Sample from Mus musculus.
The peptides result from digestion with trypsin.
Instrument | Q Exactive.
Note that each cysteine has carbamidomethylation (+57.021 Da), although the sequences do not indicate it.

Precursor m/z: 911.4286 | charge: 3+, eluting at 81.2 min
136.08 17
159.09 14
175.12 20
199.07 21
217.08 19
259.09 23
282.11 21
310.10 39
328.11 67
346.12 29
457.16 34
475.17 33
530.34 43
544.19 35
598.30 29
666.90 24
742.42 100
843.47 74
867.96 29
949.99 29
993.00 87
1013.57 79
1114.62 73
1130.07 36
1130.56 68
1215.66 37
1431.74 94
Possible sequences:
- (+27.99)-STEECLSYFGVSETTGLTPDQVKR [medium]
- S(+27.99)TEECLSYFGVSETTGLTPDQVKR [very low]
- ST(+27.99)EECLSYFGVSETTGLTPDQVKR [very low]
These differ only in where the modification sits.
From protein: Sarcoplasmic/endoplasmic reticulum calcium ATPase 1 (Atp2a1, Q8R429) | Protein positions: 8-31 | Species: Mus musculus
Fragment matches (best match):
175.12  y1 +R
530.34  y4 +QVK
742.42  y6 +PD
843.47  y7 +T
1013.57  y9 +GL
1114.62  y10 +T
1215.66  y11 +T
1431.74  y13 +SE
867.96  y16^2 +FGV
993.00  y18^2 +SY
217.08  b2 +(+27.99)-ST
346.12  b3 +E
475.17  b4 +E
199.07  b2-18
328.11  b3-18
457.16  b4-18
259.09  int(EE)
136.08  imm Y